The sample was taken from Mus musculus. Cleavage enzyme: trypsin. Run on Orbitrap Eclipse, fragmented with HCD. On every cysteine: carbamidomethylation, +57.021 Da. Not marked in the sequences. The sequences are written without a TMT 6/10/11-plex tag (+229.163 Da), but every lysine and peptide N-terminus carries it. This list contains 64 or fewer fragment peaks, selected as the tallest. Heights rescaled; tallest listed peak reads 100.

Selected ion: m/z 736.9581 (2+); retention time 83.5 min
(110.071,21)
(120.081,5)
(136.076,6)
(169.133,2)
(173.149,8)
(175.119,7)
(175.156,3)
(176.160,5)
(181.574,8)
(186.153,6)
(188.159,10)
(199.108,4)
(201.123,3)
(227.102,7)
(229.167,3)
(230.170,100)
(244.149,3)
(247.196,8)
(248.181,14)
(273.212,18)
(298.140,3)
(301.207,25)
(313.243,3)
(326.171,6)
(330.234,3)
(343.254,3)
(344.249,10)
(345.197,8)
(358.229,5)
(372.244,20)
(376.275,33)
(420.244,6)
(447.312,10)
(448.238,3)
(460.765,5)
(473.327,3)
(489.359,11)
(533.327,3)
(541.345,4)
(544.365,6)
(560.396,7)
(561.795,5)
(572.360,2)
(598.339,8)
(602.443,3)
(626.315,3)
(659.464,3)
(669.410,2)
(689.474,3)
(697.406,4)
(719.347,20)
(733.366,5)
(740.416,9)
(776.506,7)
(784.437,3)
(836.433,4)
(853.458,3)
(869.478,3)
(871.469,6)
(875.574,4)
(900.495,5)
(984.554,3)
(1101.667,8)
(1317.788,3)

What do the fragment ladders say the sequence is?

The precursor at m/z 736.9581, charge 2+, has a neutral mass of 1471.902 Da.

y series (read from the C-terminus; start 19.018, water plus a proton):
y1 376.275: +357.257 = K(+229.16)
y2 489.359: +113.084 = L/I
y3 602.443: +113.084 = L/I
y4 689.474: +87.031 = S
y5 776.506: +87.032 = S
y6 875.574: +99.068 = V
y8 1101.667: +226.093 = a mass that would fit E + P
Step from the last y ion to MH+: 371.24 = a mass that would fit A + A, after taking off the terminal +229.16

b ions in order from the N-terminus, measured from a proton (1.007):
b1 301.207: +300.200 = A with the terminal +229.16
b2 372.244: +71.037 = A
b4 598.339: +226.095 = a mass that would fit E + P
b5 697.406: +99.067 = V
b6 784.437: +87.031 = S
b7 871.469: +87.032 = S
b8 984.554: +113.085 = L/I
MH+ less water exceeds the last b ion by 470.34, corresponding to a mass that would fit K(+229.16) + L/I

What the steps support is AA[226.095 Da]VSSLLK; they leave the rest open. I and L are not distinguished.

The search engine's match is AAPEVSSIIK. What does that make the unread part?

PE weighs 226.095, for the gap of 226.095.
Peptide mass: 1471.902 Da (calculated).

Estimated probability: 0.99
Peaks accounted for:
| m/z | ion |
|---|---|
| 376.275 | y1 |
| 489.359 | y2 |
| 602.443 | y3 |
| 689.474 | y4 |
| 776.506 | y5 |
| 875.574 | y6 |
| 1101.667 | y8 |
| 301.207 | b1 |
| 372.244 | b2 |
| 598.339 | b4 |
| 697.406 | b5 |
| 784.437 | b6 |
| 871.469 | b7 |
| 984.554 | b8 |
| 853.458 | b7-H2O |
| 273.212 | a1 |
| 344.249 | a2 |
| 669.410 | a5 |
| 298.140 | int. APE |
| 326.171 | int. PEV |
| 230.170 | tag ion |